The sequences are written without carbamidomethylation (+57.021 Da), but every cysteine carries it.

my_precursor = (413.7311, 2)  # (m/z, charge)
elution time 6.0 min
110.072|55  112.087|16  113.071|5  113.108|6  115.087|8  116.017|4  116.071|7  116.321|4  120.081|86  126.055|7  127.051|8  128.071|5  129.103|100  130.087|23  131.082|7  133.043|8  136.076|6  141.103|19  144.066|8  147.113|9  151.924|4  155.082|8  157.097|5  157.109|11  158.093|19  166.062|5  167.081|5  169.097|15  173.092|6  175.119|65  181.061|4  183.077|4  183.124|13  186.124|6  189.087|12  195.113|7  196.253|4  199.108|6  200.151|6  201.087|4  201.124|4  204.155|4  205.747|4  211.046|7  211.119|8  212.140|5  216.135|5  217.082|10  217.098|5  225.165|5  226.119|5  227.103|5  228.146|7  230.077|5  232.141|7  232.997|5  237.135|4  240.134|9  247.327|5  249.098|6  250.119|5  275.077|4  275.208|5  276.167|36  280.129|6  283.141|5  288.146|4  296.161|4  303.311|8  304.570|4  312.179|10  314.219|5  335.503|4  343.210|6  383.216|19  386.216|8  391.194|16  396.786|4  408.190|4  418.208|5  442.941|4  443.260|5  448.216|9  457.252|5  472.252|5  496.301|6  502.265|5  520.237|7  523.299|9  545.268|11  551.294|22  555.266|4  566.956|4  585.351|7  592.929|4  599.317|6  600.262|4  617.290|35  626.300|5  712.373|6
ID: RAPPETR
How sure: highly likely
Other candidates: nothing close
Modified residues: none | Elemental formula: C34H59N13O11 | Theoretical neutral mass: 825.4457 Da | Precursor mass error: +2.4 ppm | Intensity explained: 20% | Bond coverage: 4 of 6 | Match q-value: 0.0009 | Source protein: Thiosulfate sulfurtransferase (Tst, P52196) | Location: 282-288 | Taxon: Mus musculus | Order not shown by the fragments: R1-A2, P4-E5
Assigned peaks: 112.087: immonium R-NH3, 157.109: y1-H2O, 158.093: y1-NH3, 175.119: y1, 200.151: a2, 211.119: b2-NH3, 228.146: b2, 276.167: y2, 502.265: y4, 523.299: a5, 551.294: b5, 599.317: y5

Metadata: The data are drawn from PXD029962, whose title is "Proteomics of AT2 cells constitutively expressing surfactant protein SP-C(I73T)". Sample: Mus musculus. Sample conditions: strain: C57BL/6J; material: isolated lung alveolar type 2 cells; genotype: Sftpc I73T knock-in with Emc3 deletion in AT2 cells (I73T/CreERT;Emc3 flox/flox). The protease here was trypsin. The instrument in this experiment was Q Exactive HF; ions were fragmented by HCD.